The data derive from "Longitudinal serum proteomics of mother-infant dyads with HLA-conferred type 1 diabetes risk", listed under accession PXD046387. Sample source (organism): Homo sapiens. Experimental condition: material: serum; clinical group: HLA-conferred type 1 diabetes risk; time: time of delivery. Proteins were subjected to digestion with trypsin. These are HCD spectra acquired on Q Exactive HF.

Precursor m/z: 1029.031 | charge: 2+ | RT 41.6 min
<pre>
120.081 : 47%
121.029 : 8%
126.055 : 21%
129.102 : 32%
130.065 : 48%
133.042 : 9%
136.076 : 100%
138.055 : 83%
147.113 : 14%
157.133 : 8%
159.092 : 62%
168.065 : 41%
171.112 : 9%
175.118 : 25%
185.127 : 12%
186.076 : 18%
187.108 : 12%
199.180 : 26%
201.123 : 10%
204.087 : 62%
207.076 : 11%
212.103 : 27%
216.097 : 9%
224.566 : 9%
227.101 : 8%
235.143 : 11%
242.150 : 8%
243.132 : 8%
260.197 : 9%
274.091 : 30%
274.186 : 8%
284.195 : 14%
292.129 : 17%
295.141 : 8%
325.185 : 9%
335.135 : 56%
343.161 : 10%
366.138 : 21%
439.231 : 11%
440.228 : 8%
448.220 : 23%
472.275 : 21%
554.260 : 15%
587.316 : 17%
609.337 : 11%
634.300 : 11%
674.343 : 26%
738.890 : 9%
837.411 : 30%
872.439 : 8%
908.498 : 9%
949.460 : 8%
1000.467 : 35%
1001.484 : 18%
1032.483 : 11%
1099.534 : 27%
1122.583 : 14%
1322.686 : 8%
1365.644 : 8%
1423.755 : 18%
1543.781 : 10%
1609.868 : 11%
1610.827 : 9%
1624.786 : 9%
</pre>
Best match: (carb)-YQIWTTVVDWIHPDLK
Reliability: 85%
Next best: none close
Monoisotopic mass: 2056.0418 Da | Share of listed intensity explained: 30% | Backbone bonds with an ion: 10 of 15 | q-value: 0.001 | Neutral mass: 2056.047 Da
Ion assignments:
y1-H2O 129.10
imm(Y) 136.08
y1 147.11
imm(W) 159.09
b1 207.08
y2 260.20
b2 335.14
b3 448.22
y4 472.28
y5 609.34
b4 634.30
y7 908.50
y9 1122.58
y12 1423.76